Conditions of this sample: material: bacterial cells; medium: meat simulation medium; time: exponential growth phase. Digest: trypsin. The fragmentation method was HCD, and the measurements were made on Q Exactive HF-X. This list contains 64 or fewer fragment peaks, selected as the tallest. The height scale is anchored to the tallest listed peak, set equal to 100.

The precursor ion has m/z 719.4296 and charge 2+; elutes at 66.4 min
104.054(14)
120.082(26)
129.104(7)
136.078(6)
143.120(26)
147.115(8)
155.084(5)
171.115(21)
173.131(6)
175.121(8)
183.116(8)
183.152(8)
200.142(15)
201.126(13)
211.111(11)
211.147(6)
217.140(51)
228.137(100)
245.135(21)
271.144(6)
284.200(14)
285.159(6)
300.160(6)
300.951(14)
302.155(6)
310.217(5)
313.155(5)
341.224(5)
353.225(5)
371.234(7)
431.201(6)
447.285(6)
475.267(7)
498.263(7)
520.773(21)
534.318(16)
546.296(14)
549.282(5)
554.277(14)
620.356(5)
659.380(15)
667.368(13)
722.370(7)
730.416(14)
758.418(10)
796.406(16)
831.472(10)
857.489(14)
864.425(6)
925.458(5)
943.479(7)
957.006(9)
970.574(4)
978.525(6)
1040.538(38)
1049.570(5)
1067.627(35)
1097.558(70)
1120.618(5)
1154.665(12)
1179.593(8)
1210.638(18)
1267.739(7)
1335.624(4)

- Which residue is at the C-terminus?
  Lysine (K)

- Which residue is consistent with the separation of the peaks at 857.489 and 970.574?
  The two peaks differ by 113.085; this matches leucine or isoleucine (L/I), residue mass 113.084.

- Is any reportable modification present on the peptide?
  No.

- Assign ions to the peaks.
  y1 +K at 147.115; y4 +TSY at 498.263; y6 +FL at 758.418; y7 +V at 857.489; y8 +I at 970.574; y9 +P at 1067.627; y9++ at 534.318; y10 +S at 1154.665; y11 +L at 1267.739; b2 +GI at 171.115; b3 +L at 284.200; b4 +S at 371.234; y1-H2O at 129.104; b4-H2O at 353.225; a2 at 143.120; int. PIV at 310.217; imm(F) at 120.082; imm(Y) at 136.078

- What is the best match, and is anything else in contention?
  GILSPIVFLTSYK (0.99)
Likely also present: MLADIAVHDAAAFTALAEQAK [z=3] - b2 at 245.135; b4 at 431.201; y5 at 546.296; y6 at 659.380; y7 at 730.416; y8 at 831.472; y10 at 1049.570; y11 at 1120.618; b12 at 1179.593